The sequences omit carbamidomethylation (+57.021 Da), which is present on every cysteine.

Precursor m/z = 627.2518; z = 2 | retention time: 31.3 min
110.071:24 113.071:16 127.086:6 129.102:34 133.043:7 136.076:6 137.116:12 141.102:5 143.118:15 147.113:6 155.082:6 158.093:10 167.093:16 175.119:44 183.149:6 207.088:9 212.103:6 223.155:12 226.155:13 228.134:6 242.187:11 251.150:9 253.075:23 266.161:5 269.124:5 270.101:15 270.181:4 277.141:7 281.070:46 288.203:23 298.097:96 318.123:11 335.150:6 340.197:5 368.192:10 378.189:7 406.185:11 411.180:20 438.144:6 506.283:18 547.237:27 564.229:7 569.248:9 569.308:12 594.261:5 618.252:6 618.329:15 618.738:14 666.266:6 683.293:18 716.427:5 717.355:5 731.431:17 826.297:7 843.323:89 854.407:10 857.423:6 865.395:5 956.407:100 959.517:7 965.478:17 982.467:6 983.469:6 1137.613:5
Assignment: CHLCNYACR 99%
Modified residues: only the fixed ones | Molecular formula: C49H76N18O15S3 | Theoretical neutral mass: 1252.4900 Da | Precursor error: -0.7 ppm | Protein: DNA-binding protein Ikaros (IKZF1, Q13422) | Protein's organism: Homo sapiens
What each peak is:
110.071 24 imm H
113.071 16 n/a
127.086 6 n/a
129.102 34 n/a
133.043 7 a1
136.076 6 imm Y
137.116 12 n/a
141.102 5 n/a
143.118 15 n/a
147.113 6 n/a
155.082 6 n/a
158.093 10 y1-NH3
167.093 16 n/a
175.119 44 y1
183.149 6 n/a
207.088 9 n/a
212.103 6 n/a
223.155 12 int(HL-CO)
226.155 13 n/a
228.134 6 n/a
242.187 11 n/a
251.150 9 int(HL)
253.075 23 n/a
266.161 5 n/a
269.124 5 n/a
270.101 15 a2
270.181 4 n/a
277.141 7 n/a
281.070 46 n/a
288.203 23 n/a
298.097 96 b2
318.123 11 y2-NH3
335.150 6 y2
340.197 5 n/a
368.192 10 n/a
378.189 7 n/a
406.185 11 y3
411.180 20 b3
438.144 6 int(CNY)
506.283 18 n/a
547.237 27 y8²⁺
564.229 7 n/a
569.248 9 y4
569.308 12 n/a
594.261 5 n/a
618.252 6 precursor-H2O²⁺
618.329 15 n/a
618.738 14 precursor-NH3²⁺
666.266 6 y5-NH3
683.293 18 y5
716.427 5 n/a
717.355 5 n/a
731.431 17 n/a
826.297 7 y6-NH3
843.323 89 y6
854.407 10 n/a
857.423 6 n/a
865.395 5 n/a
956.407 100 y7
959.517 7 n/a
965.478 17 n/a
982.467 6 n/a
983.469 6 n/a
1137.613 5 n/a

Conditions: This sample is of Homo sapiens origin. Experimental condition: clinical group: histologically normal; time: adult; material: B cells; extract: SDS-PAGE gel protein fractionation; method: gel fractionation, LTQ Orbitrap Elite; fraction: 13. The protein sample was treated with trypsin for digestion. Peptide fragmentation: HCD.